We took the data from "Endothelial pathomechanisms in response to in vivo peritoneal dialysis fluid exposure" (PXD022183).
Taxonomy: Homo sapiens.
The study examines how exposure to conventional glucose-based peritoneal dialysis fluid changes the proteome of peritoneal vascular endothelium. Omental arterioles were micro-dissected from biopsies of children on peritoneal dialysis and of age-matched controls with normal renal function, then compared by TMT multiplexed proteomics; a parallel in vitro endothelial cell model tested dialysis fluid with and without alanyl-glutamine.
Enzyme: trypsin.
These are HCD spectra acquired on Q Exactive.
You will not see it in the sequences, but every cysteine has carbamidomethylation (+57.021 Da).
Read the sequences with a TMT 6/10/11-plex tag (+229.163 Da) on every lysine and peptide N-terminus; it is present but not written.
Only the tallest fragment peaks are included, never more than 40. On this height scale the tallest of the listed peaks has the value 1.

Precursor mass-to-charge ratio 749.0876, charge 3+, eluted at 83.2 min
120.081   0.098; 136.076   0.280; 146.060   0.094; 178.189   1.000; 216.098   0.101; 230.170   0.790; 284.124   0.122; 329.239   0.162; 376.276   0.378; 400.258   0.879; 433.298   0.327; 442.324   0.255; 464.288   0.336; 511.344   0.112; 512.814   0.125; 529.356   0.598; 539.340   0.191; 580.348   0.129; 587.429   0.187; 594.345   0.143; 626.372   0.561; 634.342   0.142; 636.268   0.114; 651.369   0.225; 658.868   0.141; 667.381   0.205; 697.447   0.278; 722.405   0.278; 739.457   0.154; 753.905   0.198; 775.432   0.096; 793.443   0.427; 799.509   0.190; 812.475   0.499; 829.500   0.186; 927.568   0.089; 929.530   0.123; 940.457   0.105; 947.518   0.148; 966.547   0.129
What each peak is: {"y1+": 376.276, "y2+": 539.340, "y3+": 626.372, "y4+": 739.457, "y5+": 929.530, "b1+": 587.429, "b3+": 799.509, "b3++": 400.258, "b4+": 927.568, "b4++": 464.288, "b5++": 512.814, "b6++": 594.345, "b7++": 658.868, "b8++": 753.905, "imm(Y)": 136.076, "tag ion": 230.170}
Top hit: KPDQPYEW(+3.99)LSYK
How sure: fairly confident
Modifications: oxidation to kynurenine on W8 | Theoretical neutral mass: 2244.2399 Da | Mass error: +0.5 ppm | Intensity explained: 45% | Bonds covered: 10 of 11 | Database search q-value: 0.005 | Source protein: Long-chain-fatty-acid--CoA ligase 1 (ACSL1, P33121) | Position in protein: 113-124 | Species: Homo sapiens | Stretches of unproven order: P2-D3